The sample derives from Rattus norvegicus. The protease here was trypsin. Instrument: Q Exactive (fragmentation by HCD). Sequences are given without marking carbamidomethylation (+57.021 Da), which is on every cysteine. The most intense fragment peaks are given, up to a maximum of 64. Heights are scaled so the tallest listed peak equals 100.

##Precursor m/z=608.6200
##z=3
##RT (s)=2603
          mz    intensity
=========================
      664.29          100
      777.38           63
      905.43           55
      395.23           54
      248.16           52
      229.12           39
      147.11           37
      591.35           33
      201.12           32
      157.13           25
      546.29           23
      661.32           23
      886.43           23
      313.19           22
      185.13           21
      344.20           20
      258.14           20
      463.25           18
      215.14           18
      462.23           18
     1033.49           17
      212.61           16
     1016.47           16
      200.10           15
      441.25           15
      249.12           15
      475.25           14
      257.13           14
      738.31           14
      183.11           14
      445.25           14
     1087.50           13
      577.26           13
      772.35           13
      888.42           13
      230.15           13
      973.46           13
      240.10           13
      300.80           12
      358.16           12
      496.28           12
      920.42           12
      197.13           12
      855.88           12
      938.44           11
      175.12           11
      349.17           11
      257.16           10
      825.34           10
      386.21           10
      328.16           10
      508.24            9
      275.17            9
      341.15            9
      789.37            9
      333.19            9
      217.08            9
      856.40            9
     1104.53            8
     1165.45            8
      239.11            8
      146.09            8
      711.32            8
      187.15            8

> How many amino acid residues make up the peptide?
A total of 16 residues.

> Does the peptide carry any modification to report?
None to report.

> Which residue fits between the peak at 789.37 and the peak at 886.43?
The separation is 97.06, consistent with proline (P) at residue mass 97.05.

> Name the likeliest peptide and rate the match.
IDEIEHNSPQDAAEQK
Probability: 0.99

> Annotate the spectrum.
147.11 y1
275.17 y2
475.25 y4
546.29 y5
661.32 y6
789.37 y7
886.43 y8
973.46 y9
1087.50 y10
855.88 y15^2
229.12 b2
358.16 b3
938.44 b8
257.16 y2-18
258.14 y2-17
386.21 y3-18
772.35 y7-17
920.42 b8-18
201.12 a2
341.15 int(PQD)

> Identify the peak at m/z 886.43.
Peak m/z 886.43 -> y8: the last 8 residues (PQDAAEQK), charge 1+.

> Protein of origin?
Tumor necrosis factor receptor superfamily member 6 (Fas, Q63199), residues 248 to 263; it is shared, with other genes numbering 1.